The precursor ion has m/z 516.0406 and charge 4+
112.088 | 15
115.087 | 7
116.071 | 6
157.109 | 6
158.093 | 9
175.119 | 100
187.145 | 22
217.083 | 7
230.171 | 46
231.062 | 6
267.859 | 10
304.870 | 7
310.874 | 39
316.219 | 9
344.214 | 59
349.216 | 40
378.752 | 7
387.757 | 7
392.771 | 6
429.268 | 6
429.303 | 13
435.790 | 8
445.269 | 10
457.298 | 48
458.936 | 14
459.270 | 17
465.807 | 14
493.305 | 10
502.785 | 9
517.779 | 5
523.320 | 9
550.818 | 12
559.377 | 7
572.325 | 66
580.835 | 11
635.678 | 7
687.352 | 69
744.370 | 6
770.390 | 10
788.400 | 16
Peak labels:
imm(R-NH3): 112.088
y1-H2O: 157.109
y1-NH3: 158.093
y1: 175.119
internal DT: 217.083
tag ion: 230.171
internal DD: 231.062
y4(3+): 267.859
y5(3+): 310.874
a1: 316.219
b1: 344.214
y6(3+): 349.216
y4-NH3(2+): 392.771
a2: 429.303
b2: 457.298
y9(3+): 458.936
y9(3+) M+1: 459.270
y5(2+): 465.807
y6(2+): 523.320
b3: 572.325
y7(2+): 580.835
b4: 687.352
b5-H2O: 770.390
b5: 788.400
Leading candidate: [TMT6plex]-NLDDTIDDEK[TMT6plex]LRR
Confidence: 99%
Calculated mass: 2060.1268 Da
Precursor mass error: +3.2 ppm
Share of listed intensity explained: 82%
Protein match: Polyadenylate-binding protein (Pabpc4, Q6PHQ9)
Protein's organism: Mus musculus

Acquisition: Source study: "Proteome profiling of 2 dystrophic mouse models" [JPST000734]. organism=Mus musculus. Sample details: strain: C57BL/6 background; material: tibialis anterior muscle; health: mixed: healthy and Duchenne muscular dystrophy models; time: 16 weeks of age; multiplexed genotypes: wild type, mdx, mdx52 (3 mice each); fraction: IEF fraction 40. Proteolysis was carried out with trypsin. The instrument in this experiment was Q Exactive; ions were fragmented by HCD.